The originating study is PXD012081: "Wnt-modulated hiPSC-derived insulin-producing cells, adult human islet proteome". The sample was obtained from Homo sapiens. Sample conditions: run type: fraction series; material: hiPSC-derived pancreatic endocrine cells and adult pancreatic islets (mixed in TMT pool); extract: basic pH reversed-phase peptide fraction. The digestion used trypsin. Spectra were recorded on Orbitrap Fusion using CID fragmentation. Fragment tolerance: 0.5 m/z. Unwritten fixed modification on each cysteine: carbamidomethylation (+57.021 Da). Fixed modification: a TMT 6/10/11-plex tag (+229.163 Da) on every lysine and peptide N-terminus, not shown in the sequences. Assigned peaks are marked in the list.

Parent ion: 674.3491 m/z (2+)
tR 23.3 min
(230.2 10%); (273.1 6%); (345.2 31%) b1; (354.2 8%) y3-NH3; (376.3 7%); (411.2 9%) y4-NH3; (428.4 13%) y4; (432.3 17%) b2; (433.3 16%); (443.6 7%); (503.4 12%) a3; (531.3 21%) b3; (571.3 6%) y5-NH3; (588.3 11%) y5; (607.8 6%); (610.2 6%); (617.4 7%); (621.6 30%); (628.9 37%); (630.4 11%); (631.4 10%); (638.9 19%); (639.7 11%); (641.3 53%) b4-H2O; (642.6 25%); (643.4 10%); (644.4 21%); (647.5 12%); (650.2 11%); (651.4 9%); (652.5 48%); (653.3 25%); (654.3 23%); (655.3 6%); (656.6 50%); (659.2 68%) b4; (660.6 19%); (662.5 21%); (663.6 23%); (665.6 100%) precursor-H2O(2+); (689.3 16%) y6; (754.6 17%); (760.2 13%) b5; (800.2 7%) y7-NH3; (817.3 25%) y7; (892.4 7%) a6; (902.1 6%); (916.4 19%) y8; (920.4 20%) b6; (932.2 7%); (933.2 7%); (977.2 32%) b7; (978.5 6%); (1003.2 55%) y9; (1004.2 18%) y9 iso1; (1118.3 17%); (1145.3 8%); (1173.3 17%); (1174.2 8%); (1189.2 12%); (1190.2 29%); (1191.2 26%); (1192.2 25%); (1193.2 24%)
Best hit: DSVQTCGPVR - 0.99
Mods: only the fixed ones
Error: +1.6 ppm
Matched intensity: 45%
Backbone bonds with an ion: 7 of 9
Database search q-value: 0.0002
Source protein: Tumor necrosis factor receptor superfamily member 19 (TNFRSF19, Q9NS68)
Residues: 240-249
Organism: Homo sapiens
Order not fixed by the main ion series: P8-R10